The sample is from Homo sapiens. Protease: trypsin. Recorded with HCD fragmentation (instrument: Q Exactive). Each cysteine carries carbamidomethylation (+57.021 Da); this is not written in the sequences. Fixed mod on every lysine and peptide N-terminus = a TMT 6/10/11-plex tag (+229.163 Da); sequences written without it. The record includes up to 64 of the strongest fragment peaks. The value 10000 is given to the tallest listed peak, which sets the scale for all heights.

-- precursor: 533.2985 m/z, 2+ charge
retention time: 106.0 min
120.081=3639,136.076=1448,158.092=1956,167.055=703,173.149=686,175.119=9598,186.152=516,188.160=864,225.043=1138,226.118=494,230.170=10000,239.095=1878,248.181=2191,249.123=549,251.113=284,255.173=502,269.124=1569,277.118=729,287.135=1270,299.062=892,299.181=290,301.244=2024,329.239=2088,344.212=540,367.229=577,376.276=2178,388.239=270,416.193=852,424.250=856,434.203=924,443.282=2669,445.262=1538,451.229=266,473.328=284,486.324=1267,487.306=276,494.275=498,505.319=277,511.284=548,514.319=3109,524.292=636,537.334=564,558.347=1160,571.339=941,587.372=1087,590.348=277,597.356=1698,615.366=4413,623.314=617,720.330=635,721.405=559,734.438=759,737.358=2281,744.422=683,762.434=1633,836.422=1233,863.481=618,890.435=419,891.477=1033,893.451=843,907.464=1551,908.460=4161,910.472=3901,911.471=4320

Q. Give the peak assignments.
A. y1 +R = 175.12, y3 +FE = 451.23, y5 +AT = 623.31, y6 +N = 737.36, b1 +V = 329.24, b2 +N = 443.28, b3 +A = 514.32, b4 +T = 615.37, b5 +F = 762.43, b6 +E = 891.48, y1-NH3 = 158.09, y2-NH3 = 287.14, y3-NH3 = 434.20, y6-NH3 = 720.33, b4-H2O = 597.36, b5-H2O = 744.42, a1 = 301.24, a3 = 486.32, a4 = 587.37, a5 = 734.44, a6 = 863.48, p-H2O^2 = 524.29, int(TF) = 249.12, int(FE) = 277.12, imm(F) = 120.08, intact tag = 230.17

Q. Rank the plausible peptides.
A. VNATFER - high

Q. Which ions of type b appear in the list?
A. b1, b2, b3, b4, b5 and b6.

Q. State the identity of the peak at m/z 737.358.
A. That peak, m/z 737.358, is y6: the last 6 residues (NATFER), charge 1+.

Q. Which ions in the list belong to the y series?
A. y1, y3, y5 and y6.

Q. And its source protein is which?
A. Guanylate cyclase soluble subunit alpha-2 (GUCY1A2, P33402), residues 371 to 377.